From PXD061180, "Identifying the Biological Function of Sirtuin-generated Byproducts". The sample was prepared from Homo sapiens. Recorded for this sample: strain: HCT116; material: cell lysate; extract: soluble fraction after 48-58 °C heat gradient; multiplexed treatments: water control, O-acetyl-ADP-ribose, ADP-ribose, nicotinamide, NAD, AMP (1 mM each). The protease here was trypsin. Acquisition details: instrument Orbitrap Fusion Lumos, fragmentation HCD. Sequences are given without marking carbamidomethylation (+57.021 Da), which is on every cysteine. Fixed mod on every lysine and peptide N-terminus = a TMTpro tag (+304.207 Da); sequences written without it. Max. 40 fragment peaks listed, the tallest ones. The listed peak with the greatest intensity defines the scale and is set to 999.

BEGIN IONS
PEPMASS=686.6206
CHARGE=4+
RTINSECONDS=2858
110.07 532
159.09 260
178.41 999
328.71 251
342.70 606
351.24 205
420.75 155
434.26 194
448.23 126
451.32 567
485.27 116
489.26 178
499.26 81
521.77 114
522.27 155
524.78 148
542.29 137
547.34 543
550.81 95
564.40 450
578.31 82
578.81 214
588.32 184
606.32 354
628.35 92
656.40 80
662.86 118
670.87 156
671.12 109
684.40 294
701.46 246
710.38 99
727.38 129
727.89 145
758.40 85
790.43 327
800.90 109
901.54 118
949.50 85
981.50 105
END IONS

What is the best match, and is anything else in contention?
1. ELHVGENQIEM(+15.99)LEAEHLK: 99%

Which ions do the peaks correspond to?
m/z 110.07: imm H
m/z 342.70: b3 2+
m/z 351.24: y3 2+
m/z 420.75: b5 2+
m/z 434.26: b1
m/z 451.32: y1
m/z 485.27: b6 2+
m/z 542.29: b7 2+
m/z 547.34: b2
m/z 564.40: y2
m/z 578.31: y17 4+
m/z 606.32: b8 2+
m/z 656.40: a3
m/z 662.86: b9 2+
m/z 684.40: b3
m/z 701.46: y3
m/z 710.38: y9 2+
m/z 727.38: b10 2+
m/z 727.89: b10 2+ M+1
m/z 758.40: y10-NH3 2+
m/z 800.90: b11 2+
m/z 901.54: y5